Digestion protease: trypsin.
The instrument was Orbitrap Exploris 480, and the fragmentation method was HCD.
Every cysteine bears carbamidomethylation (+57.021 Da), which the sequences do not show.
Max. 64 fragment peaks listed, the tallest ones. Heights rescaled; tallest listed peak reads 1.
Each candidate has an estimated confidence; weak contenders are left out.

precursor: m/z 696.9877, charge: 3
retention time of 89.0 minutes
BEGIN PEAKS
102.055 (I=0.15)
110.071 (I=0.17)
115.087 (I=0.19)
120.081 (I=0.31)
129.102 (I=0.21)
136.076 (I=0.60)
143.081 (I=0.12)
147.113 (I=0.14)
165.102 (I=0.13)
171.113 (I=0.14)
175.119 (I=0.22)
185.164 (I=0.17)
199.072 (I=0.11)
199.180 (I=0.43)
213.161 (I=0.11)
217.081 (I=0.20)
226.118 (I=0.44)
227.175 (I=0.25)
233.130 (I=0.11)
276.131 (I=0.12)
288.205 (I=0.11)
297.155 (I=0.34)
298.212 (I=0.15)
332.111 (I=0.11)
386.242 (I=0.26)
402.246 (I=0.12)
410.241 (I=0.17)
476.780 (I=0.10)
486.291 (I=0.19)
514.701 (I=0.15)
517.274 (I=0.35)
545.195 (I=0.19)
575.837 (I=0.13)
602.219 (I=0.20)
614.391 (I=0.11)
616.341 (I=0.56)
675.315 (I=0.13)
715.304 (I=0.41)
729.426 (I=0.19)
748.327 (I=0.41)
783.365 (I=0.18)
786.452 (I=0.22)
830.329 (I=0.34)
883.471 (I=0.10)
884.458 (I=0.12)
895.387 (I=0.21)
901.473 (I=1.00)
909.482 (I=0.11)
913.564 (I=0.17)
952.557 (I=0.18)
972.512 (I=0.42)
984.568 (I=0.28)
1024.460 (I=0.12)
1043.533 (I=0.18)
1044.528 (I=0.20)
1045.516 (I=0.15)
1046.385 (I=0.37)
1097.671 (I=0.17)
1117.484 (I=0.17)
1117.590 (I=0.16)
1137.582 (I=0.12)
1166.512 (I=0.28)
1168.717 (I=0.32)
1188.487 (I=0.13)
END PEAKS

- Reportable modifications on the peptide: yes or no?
  Yes. Reportable: deamidation on N12.

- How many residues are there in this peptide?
  Residue count: 19.

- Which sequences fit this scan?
  HDYEGLDTDAAN[+0.9840]GLVDNLR, 99%

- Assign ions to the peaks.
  {"102.055": "E immonium", "110.071": "H immonium", "115.087": "int(AA-28)", "136.076": "Y immonium", "143.081": "int(AA)", "171.113": "int(GL)", "175.119": "y(1)", "185.164": "int(LV-28)", "199.072": "int(DT-18)", "213.161": "int(LV)", "217.081": "int(DT)", "288.205": "y(2)", "332.111": "int(DTD)", "402.246": "y(3)", "514.701": "b(9)-18^2", "517.274": "y(4)", "545.195": "b(4)", "602.219": "b(5)", "616.341": "y(5)", "715.304": "b(6)", "729.426": "y(6)", "786.452": "y(7)", "830.329": "b(7)", "883.471": "y(8)-18", "884.458": "y(8)-17", "901.473": "y(8)", "972.512": "y(9)", "1043.533": "y(10)", "1044.528": "y(10) 13C", "1188.487": "b(11)"}